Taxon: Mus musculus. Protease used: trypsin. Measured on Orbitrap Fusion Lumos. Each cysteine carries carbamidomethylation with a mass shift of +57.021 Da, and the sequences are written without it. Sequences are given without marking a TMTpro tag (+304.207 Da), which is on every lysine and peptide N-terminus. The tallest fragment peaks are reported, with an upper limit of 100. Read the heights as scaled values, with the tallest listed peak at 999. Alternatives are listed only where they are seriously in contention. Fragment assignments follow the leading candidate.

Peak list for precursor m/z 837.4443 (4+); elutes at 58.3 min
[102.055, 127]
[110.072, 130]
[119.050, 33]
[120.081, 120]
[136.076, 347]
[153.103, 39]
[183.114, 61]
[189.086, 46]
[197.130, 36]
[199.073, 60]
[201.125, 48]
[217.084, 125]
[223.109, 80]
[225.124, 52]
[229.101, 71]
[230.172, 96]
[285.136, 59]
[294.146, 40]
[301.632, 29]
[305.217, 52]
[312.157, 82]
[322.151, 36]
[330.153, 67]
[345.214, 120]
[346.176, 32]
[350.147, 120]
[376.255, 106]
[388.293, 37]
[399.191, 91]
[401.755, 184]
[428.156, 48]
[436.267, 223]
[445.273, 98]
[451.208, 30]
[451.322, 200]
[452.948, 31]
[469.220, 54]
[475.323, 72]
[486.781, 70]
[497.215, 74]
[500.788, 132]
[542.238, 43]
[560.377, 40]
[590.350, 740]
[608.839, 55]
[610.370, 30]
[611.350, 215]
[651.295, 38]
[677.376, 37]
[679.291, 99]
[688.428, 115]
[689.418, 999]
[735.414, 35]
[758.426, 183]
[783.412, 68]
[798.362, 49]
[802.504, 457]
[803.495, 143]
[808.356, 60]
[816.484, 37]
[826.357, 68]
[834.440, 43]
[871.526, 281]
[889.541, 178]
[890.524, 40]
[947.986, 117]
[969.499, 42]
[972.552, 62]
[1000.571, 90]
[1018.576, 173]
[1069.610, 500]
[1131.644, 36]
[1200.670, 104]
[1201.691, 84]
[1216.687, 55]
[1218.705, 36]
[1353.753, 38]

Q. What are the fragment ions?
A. 451.322 = y1; 611.350 = y2; 758.426 = y3; 972.552 = y5; 486.781 = y5++; 1069.610 = y6; 1216.687 = y7; 608.839 = y7++; 1353.753 = y8; 677.376 = y8++; 783.412 = y10++; 947.986 = y13++; 376.255 = b1; 475.323 = b2; 590.350 = b3; 689.418 = b4; 802.504 = b5; 889.541 = b6; 1018.576 = b7; 1131.644 = b8; 1218.705 = b9; 871.526 = b6-H2O; 1000.571 = b7-H2O; 1200.670 = b9-H2O; 183.114 = int. LS-H2O; 189.086 = int. SE-CO; 199.073 = int. SE-H2O; 201.125 = int. LS; 217.084 = int. SE; 229.101 = int. PM; 285.136 = int. HF; 346.176 = int. FPT; 350.147 = int. PDH; 497.215 = int. PDHF; 679.291 = int. PMTPDH; 102.055 = E immonium; 110.072 = H immonium; 120.081 = F immonium; 136.076 = Y immonium; 305.217 = whole tag

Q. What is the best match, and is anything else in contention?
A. AVDVLSELSYAPMTPDHFPTLFCK
Chance of being right: 0.99